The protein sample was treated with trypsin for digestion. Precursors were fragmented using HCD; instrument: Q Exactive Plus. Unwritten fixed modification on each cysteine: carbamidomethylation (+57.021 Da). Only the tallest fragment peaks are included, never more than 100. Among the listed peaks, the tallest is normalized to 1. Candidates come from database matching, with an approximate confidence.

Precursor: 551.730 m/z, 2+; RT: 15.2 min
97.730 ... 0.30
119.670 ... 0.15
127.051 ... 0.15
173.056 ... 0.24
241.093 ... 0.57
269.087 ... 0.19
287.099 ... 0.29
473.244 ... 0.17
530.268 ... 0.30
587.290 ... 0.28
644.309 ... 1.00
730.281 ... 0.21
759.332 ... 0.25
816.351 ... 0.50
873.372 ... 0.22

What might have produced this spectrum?
GDGGGDGGGGGPSR - 0.99

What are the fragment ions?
[(473.244, "y5"), (530.268, "y6"), (587.290, "y7"), (644.309, "y8"), (759.332, "y9"), (816.351, "y10"), (873.372, "y11"), (173.056, "b2"), (287.099, "b4"), (269.087, "b4-H2O")]

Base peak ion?
The peak at m/z 644.309 is assigned to y8, which represents the last 8 residues (GGGGGPSR), charge 1+.

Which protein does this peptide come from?
Ubiquitin carboxyl-terminal hydrolase 24 (USP24, Q9UPU5), residues 72 to 85.

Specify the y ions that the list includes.
y5, y6, y7, y8, y9, y10 and y11.

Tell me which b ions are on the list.
b2 and b4.